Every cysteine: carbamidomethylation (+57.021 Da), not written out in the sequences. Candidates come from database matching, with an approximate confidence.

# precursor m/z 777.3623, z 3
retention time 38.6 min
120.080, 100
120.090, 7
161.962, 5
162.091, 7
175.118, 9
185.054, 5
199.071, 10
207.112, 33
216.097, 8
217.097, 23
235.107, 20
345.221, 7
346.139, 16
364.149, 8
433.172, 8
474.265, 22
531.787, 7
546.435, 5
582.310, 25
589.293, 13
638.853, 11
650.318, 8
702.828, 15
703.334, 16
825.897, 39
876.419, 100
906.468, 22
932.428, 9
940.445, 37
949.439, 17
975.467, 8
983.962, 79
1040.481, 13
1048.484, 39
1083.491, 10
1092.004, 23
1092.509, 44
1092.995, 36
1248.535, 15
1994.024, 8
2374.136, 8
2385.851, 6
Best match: FSESQTVFRPSDCSLDEAVR
Confidence: secure, 99%
Modifications: only the fixed ones | Chemical formula: C98H152N28O36S | Mass error: +0.3 ppm | Explained intensity: 78% | Backbone bonds with an ion: 13 of 19 | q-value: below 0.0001 | Stretches of unproven order: V7-F8, P10-D12, C13-L15, A18-V19
Matched peaks:
175.12 → y1
345.22 → y3
474.27 → y4
589.29 → y5
949.44 → y8
1248.54 → y11
702.83 → y12++
825.90 → y14++
876.42 → y15++
940.45 → y16++
983.96 → y17++
1048.48 → y18++
1092.00 → y19++
235.11 → b2
364.15 → b3
1083.49 → y19-NH3++
217.10 → b2-H2O
346.14 → b3-H2O
433.17 → b4-H2O
207.11 → a2
216.10 → internal SQ
120.08 → F immonium
703.33 → y12++ M+1
1092.51 → y19++ M+1

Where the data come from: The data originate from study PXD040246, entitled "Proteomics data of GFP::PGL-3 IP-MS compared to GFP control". In terms of species, the sample is from Caenorhabditis elegans. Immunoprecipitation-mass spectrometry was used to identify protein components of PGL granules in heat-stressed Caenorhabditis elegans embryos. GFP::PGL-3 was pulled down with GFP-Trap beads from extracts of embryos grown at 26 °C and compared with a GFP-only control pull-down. Sample details: material: embryos; treatment: heat stress (26 °C); extract: GFP-Trap immunoprecipitation. Digestion enzyme: trypsin. MS/MS on Orbitrap Exploris 480, fragmentation by HCD.